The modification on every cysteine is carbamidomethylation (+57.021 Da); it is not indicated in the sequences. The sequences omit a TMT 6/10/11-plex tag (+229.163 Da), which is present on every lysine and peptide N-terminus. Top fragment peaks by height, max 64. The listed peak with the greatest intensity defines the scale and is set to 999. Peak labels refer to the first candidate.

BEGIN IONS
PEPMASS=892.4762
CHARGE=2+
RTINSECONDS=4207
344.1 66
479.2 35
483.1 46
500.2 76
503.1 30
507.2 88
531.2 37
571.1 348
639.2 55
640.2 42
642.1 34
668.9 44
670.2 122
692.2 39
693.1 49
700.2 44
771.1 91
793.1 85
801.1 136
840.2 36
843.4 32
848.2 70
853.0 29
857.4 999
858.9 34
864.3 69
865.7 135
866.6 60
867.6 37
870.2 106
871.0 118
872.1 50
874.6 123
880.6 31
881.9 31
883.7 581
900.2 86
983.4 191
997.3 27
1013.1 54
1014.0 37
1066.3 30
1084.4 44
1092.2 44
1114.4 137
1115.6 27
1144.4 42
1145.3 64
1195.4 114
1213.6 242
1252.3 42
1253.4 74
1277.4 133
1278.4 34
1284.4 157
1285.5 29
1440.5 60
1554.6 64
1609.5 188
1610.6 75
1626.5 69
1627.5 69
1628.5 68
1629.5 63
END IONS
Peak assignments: 344.1 (b1), 479.2 (a2), 483.1 (y4-NH3), 500.2 (y4), 507.2 (b2 or y9++), 571.1 (y5), 639.2 (y11++), 642.1 (a3), 670.2 (b3), 700.2 (y6), 771.1 (b4), 801.1 (y7), 883.7 (parent-H2O++), 900.2 (y8), 983.4 (b6), 1066.3 (b7-H2O), 1084.4 (b7), 1114.4 (y10), 1115.6 (y10 isotope), 1195.4 (b8-H2O), 1213.6 (b8), 1277.4 (y11), 1278.4 (y11 isotope), 1284.4 (b9), 1285.5 (b9 isotope), 1440.5 (y12), 1609.5 (b12), 1610.6 (b12 isotope)
Proposed peptides:
1) NYYTIVTEAPLDR	0.99
Mods: only the fixed ones
Molecular formula: C78[13C]4H127N18[15N]O25
Mass error: +1.3 ppm
Share of listed intensity explained: 52%
Protein match: MKIAA1400 protein (Pcdh10, Q80TE2)
Location: 469-481
Organism: Mus musculus
Measured neutral mass: 1782.938 Da
Residues the ladder does not order: P10-D12

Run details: The sample is from Mus musculus. Protease for the digest: trypsin. The data were collected using CID fragmentation. Fragment tolerance: 0.5 m/z.